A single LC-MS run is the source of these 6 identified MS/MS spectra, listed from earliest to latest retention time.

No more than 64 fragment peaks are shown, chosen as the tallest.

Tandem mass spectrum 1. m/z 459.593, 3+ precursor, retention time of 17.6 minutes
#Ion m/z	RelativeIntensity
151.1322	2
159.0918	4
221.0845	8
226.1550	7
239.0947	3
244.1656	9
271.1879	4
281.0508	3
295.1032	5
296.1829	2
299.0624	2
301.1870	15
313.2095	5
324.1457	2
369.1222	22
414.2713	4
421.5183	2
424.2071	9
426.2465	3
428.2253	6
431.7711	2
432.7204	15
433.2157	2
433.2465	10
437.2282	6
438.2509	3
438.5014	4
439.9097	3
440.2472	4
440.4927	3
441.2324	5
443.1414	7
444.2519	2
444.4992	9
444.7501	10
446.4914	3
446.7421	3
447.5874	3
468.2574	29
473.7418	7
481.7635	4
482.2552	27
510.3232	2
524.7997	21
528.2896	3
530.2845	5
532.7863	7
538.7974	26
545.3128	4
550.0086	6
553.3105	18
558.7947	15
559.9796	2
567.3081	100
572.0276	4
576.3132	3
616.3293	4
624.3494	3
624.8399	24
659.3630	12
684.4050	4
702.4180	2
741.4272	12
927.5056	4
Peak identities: 244.17 (y2), 301.19 (y3), 414.27 (y4), 684.41 (y7), 741.43 (y8), 927.51 (y9), 532.79 (y10(2+)), 313.21 (b2), 432.72 (b7(2+)), 482.26 (b8(2+)), 538.80 (b9(2+)), 567.31 (b10(2+)), 226.16 (y2-H2O), 296.18 (b2-NH3), 433.25 (b3-NH3), 424.21 (b7-NH3(2+)), 473.74 (b8-NH3(2+)), 530.28 (b9-NH3(2+)), 558.79 (b10-NH3(2+)), 324.15 (internal HW), 159.09 (W immonium)
First choice: RRHWGGNVLGPK - high
Formula: C61H97N23O14
Intensity explained: 52%
Backbone bonds with an ion: 8 of 11
Species: Homo sapiens

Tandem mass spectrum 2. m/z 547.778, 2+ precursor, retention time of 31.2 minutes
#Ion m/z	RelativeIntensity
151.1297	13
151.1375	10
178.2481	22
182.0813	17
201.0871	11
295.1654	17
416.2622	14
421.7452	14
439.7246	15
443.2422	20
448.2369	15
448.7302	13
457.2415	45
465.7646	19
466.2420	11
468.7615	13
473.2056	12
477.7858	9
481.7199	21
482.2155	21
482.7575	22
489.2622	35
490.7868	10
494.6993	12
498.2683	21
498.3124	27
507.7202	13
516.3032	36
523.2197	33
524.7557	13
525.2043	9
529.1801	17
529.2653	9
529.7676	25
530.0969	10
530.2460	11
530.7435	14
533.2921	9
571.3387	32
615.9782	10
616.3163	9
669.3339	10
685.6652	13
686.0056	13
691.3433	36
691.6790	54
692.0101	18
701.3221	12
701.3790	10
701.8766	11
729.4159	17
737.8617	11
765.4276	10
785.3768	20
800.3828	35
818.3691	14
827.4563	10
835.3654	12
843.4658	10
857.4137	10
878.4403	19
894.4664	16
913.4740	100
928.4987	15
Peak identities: 182.08 (y1), 295.17 (y2), 765.43 (y6), 894.47 (y7), 201.09 (b2), 701.32 (b6), 800.38 (b7), 913.47 (b8), 457.24 (b8(2+)), 448.24 (b8-H2O(2+)), 448.73 (b8-NH3(2+))
First choice: AEENTRVLY - high
Formula: C47H75N13O17
Intensity explained: 24%
Backbone bonds with an ion: 5 of 8
Species: Homo sapiens

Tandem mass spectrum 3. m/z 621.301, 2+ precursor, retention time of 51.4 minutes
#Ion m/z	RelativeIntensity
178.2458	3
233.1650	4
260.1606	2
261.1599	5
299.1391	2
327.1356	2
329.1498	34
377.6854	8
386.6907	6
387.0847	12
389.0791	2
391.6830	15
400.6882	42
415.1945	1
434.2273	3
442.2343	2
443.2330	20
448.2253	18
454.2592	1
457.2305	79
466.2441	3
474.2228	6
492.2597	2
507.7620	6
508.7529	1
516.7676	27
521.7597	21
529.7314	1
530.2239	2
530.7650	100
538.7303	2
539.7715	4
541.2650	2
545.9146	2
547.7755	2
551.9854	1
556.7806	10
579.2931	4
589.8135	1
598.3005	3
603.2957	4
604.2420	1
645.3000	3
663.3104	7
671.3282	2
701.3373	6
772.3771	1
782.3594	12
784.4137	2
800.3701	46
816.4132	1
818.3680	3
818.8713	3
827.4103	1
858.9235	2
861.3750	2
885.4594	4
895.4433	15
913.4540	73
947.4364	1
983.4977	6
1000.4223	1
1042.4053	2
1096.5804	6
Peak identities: 329.15 (y2), 442.23 (y3), 579.29 (y4), 827.41 (y6), 492.26 (y7(2+)), 556.78 (y8(2+)), 415.19 (b3), 663.31 (b5), 800.37 (b6), 400.69 (b6(2+)), 913.45 (b7), 457.23 (b7(2+)), 530.77 (b8(2+)), 547.78 (y8-H2O(2+)), 645.30 (b5-H2O), 782.36 (b6-H2O), 391.68 (b6-H2O(2+)), 895.44 (b7-H2O), 448.23 (b7-H2O(2+)), 521.76 (b8-H2O(2+)), 772.38 (a6), 885.46 (a7), 233.17 (internal IF-CO), 261.16 (internal IF)
First choice: EERTFHIFY - high
Formula: C59H80N14O16
Intensity explained: 75%
Backbone bonds with an ion: 7 of 8
Species: Homo sapiens

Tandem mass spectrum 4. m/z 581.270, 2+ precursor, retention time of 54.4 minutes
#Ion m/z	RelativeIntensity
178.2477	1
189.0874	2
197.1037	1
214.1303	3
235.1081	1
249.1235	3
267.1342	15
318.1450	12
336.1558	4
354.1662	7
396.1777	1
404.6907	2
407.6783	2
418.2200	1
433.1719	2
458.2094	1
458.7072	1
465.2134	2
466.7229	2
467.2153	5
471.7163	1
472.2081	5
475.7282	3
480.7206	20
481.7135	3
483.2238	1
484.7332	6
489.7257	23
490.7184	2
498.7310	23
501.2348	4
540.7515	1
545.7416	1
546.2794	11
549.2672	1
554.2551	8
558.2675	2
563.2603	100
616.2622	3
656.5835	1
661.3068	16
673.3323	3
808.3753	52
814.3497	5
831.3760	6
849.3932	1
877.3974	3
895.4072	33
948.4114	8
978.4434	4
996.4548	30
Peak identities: 267.13 (y2), 354.17 (y3), 501.23 (y4), 616.26 (y5), 948.41 (y8), 214.13 (b2), 418.22 (b4), 546.28 (b5), 661.31 (b6), 808.38 (b7), 404.69 (b7(2+)), 895.41 (b8), 996.45 (b9), 498.73 (b9(2+)), 249.12 (y2-H2O), 336.16 (y3-H2O), 483.22 (y4-H2O), 197.10 (b2-NH3), 396.18 (b7-NH3(2+)), 877.40 (b8-H2O), 978.44 (b9-H2O), 489.73 (b9-H2O(2+)), 189.09 (internal ST), 235.11 (internal FS)
First choice: GRFGQDFSTF - high
Formula: C53H72N14O16
Intensity explained: 56%
Backbone bonds with an ion: 7 of 9
Species: Homo sapiens

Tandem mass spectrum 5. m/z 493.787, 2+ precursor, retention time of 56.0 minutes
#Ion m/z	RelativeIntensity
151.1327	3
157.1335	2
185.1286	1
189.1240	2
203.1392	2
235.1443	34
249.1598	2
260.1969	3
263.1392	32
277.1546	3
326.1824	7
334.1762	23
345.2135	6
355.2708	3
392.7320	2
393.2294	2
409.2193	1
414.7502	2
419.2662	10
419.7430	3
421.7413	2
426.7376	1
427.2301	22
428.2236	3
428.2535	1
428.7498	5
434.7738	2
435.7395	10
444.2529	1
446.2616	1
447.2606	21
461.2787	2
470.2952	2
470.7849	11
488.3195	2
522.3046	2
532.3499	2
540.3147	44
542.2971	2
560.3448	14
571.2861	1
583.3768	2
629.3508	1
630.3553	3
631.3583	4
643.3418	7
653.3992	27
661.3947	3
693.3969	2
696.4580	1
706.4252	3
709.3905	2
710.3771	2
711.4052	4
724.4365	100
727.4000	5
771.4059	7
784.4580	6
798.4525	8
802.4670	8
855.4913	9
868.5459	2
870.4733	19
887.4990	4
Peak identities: 189.12 (y2), 326.18 (y3), 427.23 (y4), 540.31 (y5), 653.40 (y6), 724.44 (y7), 887.50 (y8), 444.25 (y8(2+)), 263.14 (b2), 334.18 (b3), 447.26 (b4), 560.34 (b5), 661.39 (b6), 798.45 (b7), 409.22 (y4-H2O), 522.30 (y5-H2O), 706.43 (y7-H2O), 235.14 (a2), 419.27 (a4), 532.35 (a5), 157.13 (internal AI-CO), 185.13 (internal AI), 461.28 (internal YAIL)
First choice: VYAILTHGI - high
Formula: C47H75N11O12
Intensity explained: 70%
Backbone bonds with an ion: 7 of 8

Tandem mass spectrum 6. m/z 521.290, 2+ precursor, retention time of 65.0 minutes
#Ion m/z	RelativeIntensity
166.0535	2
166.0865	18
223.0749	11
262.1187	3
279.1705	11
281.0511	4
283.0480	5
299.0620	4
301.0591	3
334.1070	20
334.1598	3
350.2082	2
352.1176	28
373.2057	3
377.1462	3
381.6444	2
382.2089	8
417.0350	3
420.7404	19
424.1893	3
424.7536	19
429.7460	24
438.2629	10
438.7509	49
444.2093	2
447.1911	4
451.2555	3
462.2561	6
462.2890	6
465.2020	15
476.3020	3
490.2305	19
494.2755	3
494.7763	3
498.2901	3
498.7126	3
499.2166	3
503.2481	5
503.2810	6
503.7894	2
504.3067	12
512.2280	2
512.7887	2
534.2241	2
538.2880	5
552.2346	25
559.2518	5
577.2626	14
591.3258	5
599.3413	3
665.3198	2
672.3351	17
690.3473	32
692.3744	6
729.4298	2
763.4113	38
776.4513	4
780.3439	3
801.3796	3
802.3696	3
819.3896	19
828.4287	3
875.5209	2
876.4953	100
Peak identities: 166.09 (y1), 279.17 (y2), 350.21 (y3), 451.26 (y4), 538.29 (y5), 591.33 (b5), 692.37 (b6), 763.41 (b7), 382.21 (b7(2+)), 876.50 (b8), 438.75 (b8(2+)), 373.21 (b7-H2O(2+)), 429.75 (b8-H2O(2+))
First choice: SRIFSTALF - high
Formula: C49H76N12O13
Intensity explained: 42%
Backbone bonds with an ion: 5 of 8
Species: Homo sapiens
Probably co-isolated: NFDLSIEGM[+15.9949] [z=2] - 166.05 (y1), 223.07 (y2), 262.12 (b2), 352.12 (y3), 377.15 (b3), 465.20 (y4), 490.23 (b4), 552.23 (y5), 577.26 (b5), 665.32 (y6), 690.35 (b6), 780.34 (y7), 819.39 (b7)

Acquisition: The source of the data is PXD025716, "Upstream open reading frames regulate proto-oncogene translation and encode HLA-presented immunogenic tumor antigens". Sample from Homo sapiens. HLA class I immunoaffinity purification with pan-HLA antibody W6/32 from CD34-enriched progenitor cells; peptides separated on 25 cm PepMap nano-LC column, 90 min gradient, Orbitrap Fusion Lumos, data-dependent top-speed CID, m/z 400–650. Experimental condition: material: CD34-enriched hematopoietic progenitor cells from mobilized blood; clinical group: benign (no hematological malignancy); extract: HLA class I peptides (W6/32 immunoaffinity); method: nano-LC-MS/MS, Orbitrap Fusion Lumos, CID, positive. The samples were not digested with a protease. Fragmentation by CID.